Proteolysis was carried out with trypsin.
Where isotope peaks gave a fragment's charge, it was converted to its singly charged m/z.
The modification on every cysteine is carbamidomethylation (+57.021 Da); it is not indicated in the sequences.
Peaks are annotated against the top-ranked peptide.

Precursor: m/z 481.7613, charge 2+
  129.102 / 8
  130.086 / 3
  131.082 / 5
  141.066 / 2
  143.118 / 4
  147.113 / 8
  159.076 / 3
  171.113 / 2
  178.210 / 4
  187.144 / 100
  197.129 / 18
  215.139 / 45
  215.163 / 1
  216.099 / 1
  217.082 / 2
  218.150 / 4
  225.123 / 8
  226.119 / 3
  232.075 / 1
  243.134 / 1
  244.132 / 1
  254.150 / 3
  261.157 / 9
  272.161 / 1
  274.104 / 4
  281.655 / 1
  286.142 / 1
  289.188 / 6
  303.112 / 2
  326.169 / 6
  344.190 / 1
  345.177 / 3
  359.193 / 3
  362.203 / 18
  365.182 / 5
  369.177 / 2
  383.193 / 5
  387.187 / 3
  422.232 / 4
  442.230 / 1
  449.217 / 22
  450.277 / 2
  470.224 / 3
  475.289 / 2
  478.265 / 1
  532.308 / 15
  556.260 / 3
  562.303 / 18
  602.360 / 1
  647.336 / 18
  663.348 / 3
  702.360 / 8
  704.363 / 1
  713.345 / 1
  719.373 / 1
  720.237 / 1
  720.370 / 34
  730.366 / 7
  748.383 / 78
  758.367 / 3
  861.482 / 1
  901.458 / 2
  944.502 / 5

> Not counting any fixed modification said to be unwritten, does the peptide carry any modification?
Modifications to report: none.

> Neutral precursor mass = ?
The neutral mass is 961.508 Da, from (m/z − 1.00728) × 2.

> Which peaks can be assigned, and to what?
mz,ion
147.113,y1 +K
261.157,y2 +N
362.203,y3 +T
475.289,y4 +I
532.308,y5 +G
647.336,y6 +D
748.383,y7 +T
215.139,b2 +TL
702.360,b7
129.102,y1-H2O
130.086,y1-NH3
244.132,y2-NH3
344.190,y3-H2O
345.177,y3-NH3
730.366,y7-H2O
422.232,y8-H2O^2
197.129,b2-H2O
470.224,b5-H2O
187.144,a2
143.118,internal GI-CO
171.113,internal GI
216.099,internal TN
217.082,internal TD
254.150,internal GIT-H2O
272.161,internal GIT
274.104,internal TDG
286.142,internal DGI
387.187,internal LTDG

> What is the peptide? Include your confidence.
1. TLTDGITNK (99%)

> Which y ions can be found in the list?
y1, y2, y3, y4, y5, y6 and y7.

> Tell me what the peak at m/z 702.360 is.
m/z 702.360 represents b7, namely the first 7 residues (TLTDGIT), charge 1+.

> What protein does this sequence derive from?
ethanolamine kinase (LOC118263317, A0A9R0EG98, Spodoptera frugiperda), residues 46 to 54; number of other genes with the same peptide: 2.